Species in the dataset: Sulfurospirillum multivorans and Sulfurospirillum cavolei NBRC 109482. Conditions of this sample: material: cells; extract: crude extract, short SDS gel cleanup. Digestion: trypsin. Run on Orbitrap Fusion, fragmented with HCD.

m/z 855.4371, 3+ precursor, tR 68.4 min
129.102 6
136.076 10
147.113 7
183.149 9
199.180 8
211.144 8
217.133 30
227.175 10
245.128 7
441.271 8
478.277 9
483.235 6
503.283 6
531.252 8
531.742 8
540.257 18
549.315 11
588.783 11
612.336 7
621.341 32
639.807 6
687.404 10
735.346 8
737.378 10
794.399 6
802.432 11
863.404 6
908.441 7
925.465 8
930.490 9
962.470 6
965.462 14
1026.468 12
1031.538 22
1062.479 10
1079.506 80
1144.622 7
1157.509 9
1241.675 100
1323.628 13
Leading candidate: AIVH[Carbamidomethyl]AGMGNGNPFPLTQDALADAVK
Posterior probability: 0.70
Close rivals: something else (0.30)
Assignments: y1-H2O at 129.102, y1 at 147.113, int PL-CO at 183.149, int PL at 211.144, int PF-CO at 217.133, int PF at 245.128, b4 at 478.277, b10^2 at 483.235, y5 at 503.283, b11-H2O^2 at 531.252, b11-NH3^2 at 531.742, b11^2 at 540.257, b5 at 549.315, b12^2 at 588.783, y12-H2O^2 at 612.336, y12^2 at 621.341, y7 at 687.404, b7 at 737.378, b8 at 794.399, y8 at 802.432, b9 at 908.441, y9 at 930.490, b10 at 965.462, y10 at 1031.538, b11-NH3 at 1062.479, b11 at 1079.506, y11 at 1144.622, y12 at 1241.675, b13 at 1323.628